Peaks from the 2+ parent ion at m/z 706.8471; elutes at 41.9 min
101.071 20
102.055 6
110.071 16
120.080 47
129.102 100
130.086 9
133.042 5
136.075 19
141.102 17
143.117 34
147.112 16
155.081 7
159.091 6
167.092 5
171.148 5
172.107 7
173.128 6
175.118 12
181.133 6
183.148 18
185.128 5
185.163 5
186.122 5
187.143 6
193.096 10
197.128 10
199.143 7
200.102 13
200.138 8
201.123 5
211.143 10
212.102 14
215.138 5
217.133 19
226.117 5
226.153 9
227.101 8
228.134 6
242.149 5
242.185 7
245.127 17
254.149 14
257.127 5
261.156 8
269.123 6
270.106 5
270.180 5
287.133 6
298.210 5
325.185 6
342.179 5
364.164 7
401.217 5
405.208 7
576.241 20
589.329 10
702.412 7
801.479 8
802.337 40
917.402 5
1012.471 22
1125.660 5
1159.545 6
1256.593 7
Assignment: [+57.0215]-VPFPIPEPDGC[+57.0215]K
Est. probability: 85%
Next best: -
Calculated mass: 1411.6806 Da | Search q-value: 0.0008 | Observed mass: 1411.680 Da | Order not shown by the fragments: P4-I5, P6-E7, P8-D9, G10-C11
Fragment assignments:
immonium E: 102.055
immonium F: 120.080
a1: 129.102
y1-NH3: 130.086
immonium C(cam): 133.042
y1: 147.112
internal PI-CO: 183.148
internal PI: 211.143
internal PF-CO: 217.133
a2: 226.153
internal PE: 227.101
internal PF: 245.127
b2: 254.149
internal PDG: 270.106
internal PFP: 342.179
y3: 364.164
b3: 401.217
y5: 576.241
y7: 802.337
y9: 1012.471
y10: 1159.545
y11: 1256.593

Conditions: Experimental condition: material: lung. The proteins were cleaved with trypsin. Precursors were fragmented using HCD.